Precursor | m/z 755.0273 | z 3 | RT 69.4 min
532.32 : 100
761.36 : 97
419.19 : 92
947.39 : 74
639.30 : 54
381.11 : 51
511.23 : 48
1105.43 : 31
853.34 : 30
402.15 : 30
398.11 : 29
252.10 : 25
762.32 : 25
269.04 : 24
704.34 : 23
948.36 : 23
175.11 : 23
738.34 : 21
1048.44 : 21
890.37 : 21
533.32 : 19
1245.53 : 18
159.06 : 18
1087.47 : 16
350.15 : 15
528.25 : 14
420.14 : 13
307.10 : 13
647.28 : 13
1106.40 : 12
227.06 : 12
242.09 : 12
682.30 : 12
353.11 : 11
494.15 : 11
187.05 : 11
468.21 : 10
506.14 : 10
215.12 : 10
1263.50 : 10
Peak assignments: y1+ +R (175.11); y3+ +PF (419.19); y4+ +I (532.32); y5+ +D (647.28); y6+ +G (704.34); y7+ +G (761.36); y8+ +E (890.37); y9+ +G (947.39); y10+ +T (1048.44); y11+ +G (1105.43); y13+ +GT (1263.50); b2+ +(+57.02)-NP (269.04); b3+ +E (398.11); b4+ +L (511.23); b5+ +Q (639.30); b6+ +V (738.34); b7+ +D (853.34); y3-NH3+ (402.15); y11-H2O+ (1087.47); y13-H2O+ (1245.53); b2-NH3+ (252.10); b4-NH3+ (494.15); b3-NH3+ or y7++ (381.11); y3+ 13C (420.14); y4+ 13C (533.32); y7+ 13C (762.32); y9+ 13C (948.36); y11+ 13C (1106.40)
Best match: (+57.02)-NPELQVDFGTGTGEGGDIPFR
Reliability: 70%
Alternative assignments: something unlisted - 30%

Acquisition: Digestion enzyme: trypsin. Which fragmentation method? HCD. Fragments were measured at unit resolution, so match them within 0.5 m/z.